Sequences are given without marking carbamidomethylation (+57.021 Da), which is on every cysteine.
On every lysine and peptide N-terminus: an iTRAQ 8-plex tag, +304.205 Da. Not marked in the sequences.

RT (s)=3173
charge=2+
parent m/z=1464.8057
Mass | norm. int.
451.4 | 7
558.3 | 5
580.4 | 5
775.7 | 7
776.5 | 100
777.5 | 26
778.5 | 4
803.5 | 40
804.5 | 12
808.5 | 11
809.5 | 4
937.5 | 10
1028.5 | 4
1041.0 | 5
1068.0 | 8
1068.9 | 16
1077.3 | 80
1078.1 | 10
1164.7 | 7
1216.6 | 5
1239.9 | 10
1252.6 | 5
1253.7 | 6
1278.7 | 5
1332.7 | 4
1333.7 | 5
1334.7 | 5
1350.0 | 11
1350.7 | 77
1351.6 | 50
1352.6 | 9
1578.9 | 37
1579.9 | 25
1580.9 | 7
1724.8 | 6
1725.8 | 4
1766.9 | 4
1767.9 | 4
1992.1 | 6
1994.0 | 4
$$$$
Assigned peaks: 451.4 [y1+], 580.4 [y2+], 776.5 [y4+], 1578.9 [y11+], 1992.1 [y15+], 808.5 [b4+], 937.5 [b5+], 1164.7 [b7+], 1350.7 [b9+], 1766.9 [b12+], 1077.3 [b16++], 1239.9 [b19++], 1332.7 [b9-H2O+], 1333.7 [b9-NH3+], 777.5 [y4+ isotope], 809.5 [b4+ isotope], 1334.7 [b9-NH3+ isotope], 1351.6 [b9+ isotope], 1579.9 [y11+ isotope], 1767.9 [b12+ isotope]
Proposed sequence: ARFEELNADLFRGTLDPVEK (fairly confident, 90%)
Chemical formula: C117[13C]14H210N34[15N]2O39 | Monoisotopic mass: 2927.5966 Da | Cleavages seen: 8 of 19 | Order not fixed by the main ion series: A1-E4, L6-N7, A8-D9, L10-R12, G13-D16, P17-V18

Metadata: The sample comes from Rattus rattus. The sample: material: INS-1E insulinoma cells; strain: INS-1E. The digesting enzyme was trypsin. Instrument and fragmentation method: LTQ Orbitrap Velos, CID. Fragment tolerance: 0.5 m/z.